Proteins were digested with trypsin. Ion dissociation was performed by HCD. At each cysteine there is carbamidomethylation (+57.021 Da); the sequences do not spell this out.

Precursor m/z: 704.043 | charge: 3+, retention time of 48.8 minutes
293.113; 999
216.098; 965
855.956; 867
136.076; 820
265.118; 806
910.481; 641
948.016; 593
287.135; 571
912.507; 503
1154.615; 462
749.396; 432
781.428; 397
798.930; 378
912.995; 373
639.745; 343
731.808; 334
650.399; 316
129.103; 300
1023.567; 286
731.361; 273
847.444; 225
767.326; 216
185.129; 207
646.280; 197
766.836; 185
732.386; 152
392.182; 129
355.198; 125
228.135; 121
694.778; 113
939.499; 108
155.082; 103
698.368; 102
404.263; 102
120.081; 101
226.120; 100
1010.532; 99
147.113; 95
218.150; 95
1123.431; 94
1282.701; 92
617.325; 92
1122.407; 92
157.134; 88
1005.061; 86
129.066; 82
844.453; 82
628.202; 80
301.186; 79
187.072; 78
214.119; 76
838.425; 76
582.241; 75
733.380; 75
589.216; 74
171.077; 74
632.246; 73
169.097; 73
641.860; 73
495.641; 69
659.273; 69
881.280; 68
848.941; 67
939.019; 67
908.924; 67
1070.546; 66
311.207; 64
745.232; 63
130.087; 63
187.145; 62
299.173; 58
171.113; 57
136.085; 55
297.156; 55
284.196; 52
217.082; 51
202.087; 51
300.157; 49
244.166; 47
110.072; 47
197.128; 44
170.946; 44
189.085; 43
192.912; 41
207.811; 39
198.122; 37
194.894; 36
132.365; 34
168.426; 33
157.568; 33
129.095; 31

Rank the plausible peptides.
- TNALNVSQKMIEMFVRTK (prob. 0.99)

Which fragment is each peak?
m/z 120.081: imm. F
m/z 129.103: y1-H2O
m/z 130.087: y1-NH3
m/z 147.113: y1
m/z 157.134: AL-CO internal
m/z 185.129: AL internal
m/z 214.119: NV internal
m/z 216.098: b2
m/z 228.135: LN internal
m/z 287.135: b3
m/z 299.173: NAL internal
m/z 404.263: y3
m/z 641.860: y10++
m/z 650.399: y5
m/z 698.368: parent-NH3+++
m/z 749.396: y12++
m/z 798.930: y13++
m/z 847.444: y14-NH3++
m/z 855.956: y14++
m/z 910.481: y7
m/z 912.507: y15++
m/z 939.019: y16-H2O++
m/z 939.499: b9-NH3
m/z 948.016: y16++
m/z 1023.567: y8
m/z 1154.615: y9
m/z 1282.701: y10

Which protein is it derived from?
BRISC and BRCA1-A complex member 1 (BABAM1, Q9NWV8), residues 118 to 135.